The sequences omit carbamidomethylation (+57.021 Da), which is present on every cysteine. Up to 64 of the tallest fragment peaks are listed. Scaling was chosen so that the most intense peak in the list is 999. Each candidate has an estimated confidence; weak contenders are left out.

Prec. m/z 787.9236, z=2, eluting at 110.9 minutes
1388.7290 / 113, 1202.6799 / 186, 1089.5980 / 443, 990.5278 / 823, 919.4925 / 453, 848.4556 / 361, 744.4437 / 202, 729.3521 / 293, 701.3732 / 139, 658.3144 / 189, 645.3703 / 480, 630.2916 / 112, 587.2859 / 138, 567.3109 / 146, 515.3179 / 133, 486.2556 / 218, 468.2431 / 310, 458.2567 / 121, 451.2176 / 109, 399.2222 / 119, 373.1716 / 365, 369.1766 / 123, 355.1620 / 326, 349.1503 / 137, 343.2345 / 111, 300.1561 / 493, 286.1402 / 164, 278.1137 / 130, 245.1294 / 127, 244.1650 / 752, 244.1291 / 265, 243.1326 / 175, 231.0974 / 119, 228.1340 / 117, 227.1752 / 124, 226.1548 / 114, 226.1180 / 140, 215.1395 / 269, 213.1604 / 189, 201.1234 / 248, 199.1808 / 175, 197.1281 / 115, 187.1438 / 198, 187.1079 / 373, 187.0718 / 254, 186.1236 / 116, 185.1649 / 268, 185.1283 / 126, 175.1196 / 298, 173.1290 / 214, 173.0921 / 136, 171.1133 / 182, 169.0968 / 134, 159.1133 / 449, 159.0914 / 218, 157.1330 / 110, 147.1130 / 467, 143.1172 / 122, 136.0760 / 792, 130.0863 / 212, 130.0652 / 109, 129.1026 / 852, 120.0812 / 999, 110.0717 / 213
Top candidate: SVGELVAAFADATVPK 99%
Modified residues: none | Monoisotopic mass: 1573.8352 Da | Order taken from the database: S1-V2, F9-D11, A12-T13
Peak identities: 120.0812 F immonium | 129.1026 y1-H2O | 130.0863 y1-NH3 | 143.1172 int VA-CO | 147.1130 y1 | 159.1133 a2 | 169.0968 b2-H2O | 171.1133 int VA | 173.0921 int AT | 173.1290 int TV-CO | 185.1649 int LV-CO | 187.0718 int GE | 187.1079 b2 | 197.1281 int VP | 201.1234 int TV | 213.1604 int LV | 215.1395 int EL-CO | 226.1180 b3-H2O | 226.1548 y2-H2O | 243.1326 int EL | 244.1291 b3 | 244.1650 y2 | 286.1402 int VGE | 300.1561 int GEL | 343.2345 y3 | 355.1620 b4-H2O | 373.1716 b4 | 399.2222 int VGEL | 468.2431 b5-H2O | 486.2556 b5 | 515.3179 y5 | 567.3109 b6-H2O | 848.4556 y8 | 919.4925 y9 | 990.5278 y10 | 1089.5980 y11 | 1202.6799 y12 | 1388.7290 y14

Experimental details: Enzyme: trypsin.